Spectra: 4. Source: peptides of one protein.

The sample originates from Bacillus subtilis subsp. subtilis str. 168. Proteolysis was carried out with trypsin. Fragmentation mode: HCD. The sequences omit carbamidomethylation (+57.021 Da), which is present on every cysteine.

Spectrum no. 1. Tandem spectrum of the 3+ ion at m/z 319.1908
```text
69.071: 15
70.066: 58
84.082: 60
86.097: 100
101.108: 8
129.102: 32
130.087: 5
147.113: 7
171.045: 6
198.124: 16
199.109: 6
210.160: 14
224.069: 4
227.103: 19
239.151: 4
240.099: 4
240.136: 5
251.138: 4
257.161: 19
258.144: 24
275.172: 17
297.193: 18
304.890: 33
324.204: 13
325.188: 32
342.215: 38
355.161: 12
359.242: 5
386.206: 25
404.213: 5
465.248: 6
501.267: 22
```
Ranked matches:
* KVNIPEQK: 99%
Fragment annotation: L/I immonium (86.097), K-NH3 immonium (84.082), P immonium (70.066), b3 (342.215), b3-NH3 (325.188), y1-H2O (129.102), y3-H2O (386.206), y2-NH3 (258.144), y4 (501.267), PE internal (227.103), y2-H2O (257.161), y2 (275.172), b2-H2O (210.160), b3-H2O (324.204), PEQ internal (355.161), a1 (101.108), y1 (147.113), PE-CO internal (199.109), y3 (404.213), y1-NH3 (130.087), y4++ (251.138)

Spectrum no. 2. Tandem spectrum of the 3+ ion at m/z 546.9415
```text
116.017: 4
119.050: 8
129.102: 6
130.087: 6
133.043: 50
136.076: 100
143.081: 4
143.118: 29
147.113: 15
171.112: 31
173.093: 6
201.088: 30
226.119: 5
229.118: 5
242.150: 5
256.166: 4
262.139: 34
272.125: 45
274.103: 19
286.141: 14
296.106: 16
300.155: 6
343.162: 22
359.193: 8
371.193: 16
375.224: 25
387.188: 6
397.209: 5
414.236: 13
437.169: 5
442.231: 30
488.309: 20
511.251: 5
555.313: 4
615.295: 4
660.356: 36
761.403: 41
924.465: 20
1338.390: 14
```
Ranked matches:
* VAEAAICYTGDILDK: 99%
Fragment annotation: Y immonium (136.076), C(cam) immonium (133.043), AEA internal (272.125), y7 (761.403), y6 (660.356), y2 (262.139), b2 (171.112), AE internal (201.088), b5 (442.231), a2 (143.118), y3 (375.224), AEAA internal (343.162), y8 (924.465), y4 (488.309), TGD internal (274.103), b4 (371.193), y1 (147.113), GDI internal (286.141), a5 (414.236), AE-CO internal (173.093), y1-NH3 (130.087), y1-H2O (129.102), b3 (300.155), TGDI internal (387.188), DI internal (229.118), YTGD internal (437.169), AA internal (143.081), b6 (555.313), AAI internal (256.166)

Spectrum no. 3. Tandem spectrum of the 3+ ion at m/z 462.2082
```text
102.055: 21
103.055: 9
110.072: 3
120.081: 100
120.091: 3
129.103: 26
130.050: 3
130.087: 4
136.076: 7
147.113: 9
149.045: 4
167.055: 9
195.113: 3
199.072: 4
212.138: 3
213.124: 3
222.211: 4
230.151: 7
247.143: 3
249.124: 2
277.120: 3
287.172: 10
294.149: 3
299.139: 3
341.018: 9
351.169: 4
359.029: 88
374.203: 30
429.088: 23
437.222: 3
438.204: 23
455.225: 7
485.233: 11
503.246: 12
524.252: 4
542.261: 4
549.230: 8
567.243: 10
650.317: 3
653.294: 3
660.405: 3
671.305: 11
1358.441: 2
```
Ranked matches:
* KYYSEFESGM(+15.99)K: 99%
Fragment annotation: F immonium (120.081), y4-CH4SO (374.203), y1-H2O (129.103), y4 (438.204), E immonium (102.055), y5-CH4SO (503.246), b5 (671.305), y5 (567.243), y3-CH4SO (287.172), y1 (147.113), y5-H2O (549.230), Y immonium (136.076), y2-CH4SO (230.151), b3 (455.225), b4-H2O (524.252), b4 (542.261), y3 (351.169), y1-NH3 (130.087), b3-H2O (437.222), b5-H2O (653.294), y2 (294.149), y6-CH4SO (650.317), y2-NH3 (277.120)

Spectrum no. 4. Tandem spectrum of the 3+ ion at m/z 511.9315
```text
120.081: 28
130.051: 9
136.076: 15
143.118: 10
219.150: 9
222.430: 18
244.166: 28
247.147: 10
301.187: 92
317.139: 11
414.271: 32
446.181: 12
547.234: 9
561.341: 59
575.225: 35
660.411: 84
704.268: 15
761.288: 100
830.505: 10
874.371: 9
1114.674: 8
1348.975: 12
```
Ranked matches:
* RCEEEGIVFIGPK: 99%
Fragment annotation: b6 (761.288), y3 (301.187), y6 (660.411), y5 (561.341), b4 (575.225), y4 (414.271), y2 (244.166), F immonium (120.081), b5 (704.268), b3 (446.181), b2 (317.139), y8 (830.505), VF internal (247.147), a4 (547.234), b7 (874.371), VF-CO internal (219.150)

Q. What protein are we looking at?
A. Pyruvate carboxylase (pyc, Q9KWU4).

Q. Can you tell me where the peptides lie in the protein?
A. RCEEEGIVFIGPK (99-111), KVNIPEQK (329-336), VAEAAICYTGDILDK (670-684), KYYSEFESGMK (813-823).

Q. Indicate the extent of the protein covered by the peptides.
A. 4% (47 of 1148 residues).